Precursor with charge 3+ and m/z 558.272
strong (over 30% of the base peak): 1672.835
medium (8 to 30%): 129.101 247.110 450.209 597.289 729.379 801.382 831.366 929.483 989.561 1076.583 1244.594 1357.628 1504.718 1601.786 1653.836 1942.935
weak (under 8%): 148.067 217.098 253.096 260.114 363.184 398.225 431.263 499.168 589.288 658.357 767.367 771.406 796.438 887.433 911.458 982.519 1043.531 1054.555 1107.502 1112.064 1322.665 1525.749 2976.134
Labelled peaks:
| m/z | ion |
|---|---|
| 363.184 | y3 |
| 450.209 | y4 |
| 597.289 | y5 |
| 831.366 | y7 |
| 1107.502 | y9 |
| 1244.594 | y10 |
| 1357.628 | y11 |
| 1504.718 | y12 |
| 1601.786 | y13 |
| 801.382 | y13²⁺ |
| 729.379 | b6 |
| 929.483 | b8 |
| 1525.749 | b13 |
| 217.098 | y4-NH3²⁺ |
| 767.367 | y7-CH4SO |
| 911.458 | b8-H2O |
| 398.225 | internal FLH |
What it could be:
* APFLHYLSM[Oxidation]FSSKE, 0.99
Modified residues: oxidation on M9
Monoisotopic mass: 1671.7967 Da
Bonds covered: 12 of 13
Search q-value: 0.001
Source protein: Coronin-1A (CORO1A, P31146)
Residues: 301-314
Residues the ladder does not order: S12-K13

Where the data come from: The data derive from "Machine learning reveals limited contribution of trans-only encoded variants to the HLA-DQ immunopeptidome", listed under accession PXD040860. The sample was sourced from Homo sapiens. The sample: run type: fraction series; strain: IHW09013; material: HLA-homozygous B lymphoblastoid cells; medium: RPMI with 15% fetal bovine serum and sodium pyruvate; extract: HLA-DQ-bound peptides (SPVL3 antibody affinity eluate); fraction: RP-HPLC fraction 26. The workflow contained no protease digestion step. Measurements were performed with TripleTOF 5600 as the instrument.